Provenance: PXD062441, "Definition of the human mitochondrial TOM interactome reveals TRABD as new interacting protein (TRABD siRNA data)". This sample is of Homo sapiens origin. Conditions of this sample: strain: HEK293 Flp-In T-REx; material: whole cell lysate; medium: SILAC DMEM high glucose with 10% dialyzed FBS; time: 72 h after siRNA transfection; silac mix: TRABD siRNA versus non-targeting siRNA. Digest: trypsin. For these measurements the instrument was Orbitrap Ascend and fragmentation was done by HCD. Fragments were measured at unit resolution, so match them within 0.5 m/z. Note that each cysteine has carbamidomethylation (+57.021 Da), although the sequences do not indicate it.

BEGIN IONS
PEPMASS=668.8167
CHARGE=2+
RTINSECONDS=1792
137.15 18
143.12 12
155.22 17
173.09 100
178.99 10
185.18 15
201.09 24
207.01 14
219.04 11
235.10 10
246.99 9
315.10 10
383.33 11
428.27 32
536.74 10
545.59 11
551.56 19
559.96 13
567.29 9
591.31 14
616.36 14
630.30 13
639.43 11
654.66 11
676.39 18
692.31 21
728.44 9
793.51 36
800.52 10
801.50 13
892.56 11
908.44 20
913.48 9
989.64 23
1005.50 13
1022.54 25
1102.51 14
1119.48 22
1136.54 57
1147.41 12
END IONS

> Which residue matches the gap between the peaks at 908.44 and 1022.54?
The distance between the peaks is 114.10, which fits the residue mass of asparagine (N), 114.04.

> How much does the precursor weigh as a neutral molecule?
Result 1335.619 Da; calc: (m/z − 1.00728) × 2.

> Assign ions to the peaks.
mz,ion
155.22,y1
428.27,y3
591.31,y4
692.31,y5
793.51,y6
908.44,y7
1022.54,y8
1136.54,y9
201.09,b2
315.10,b3
137.15,y1-18
1005.50,y8-17
1119.48,y9-17
559.96,y9-18^2
616.36,y10-18^2
728.44,b7-18
173.09,a2

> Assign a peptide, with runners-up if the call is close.
SINNDTTYCIK[+8.0142]
Posterior probability: 99%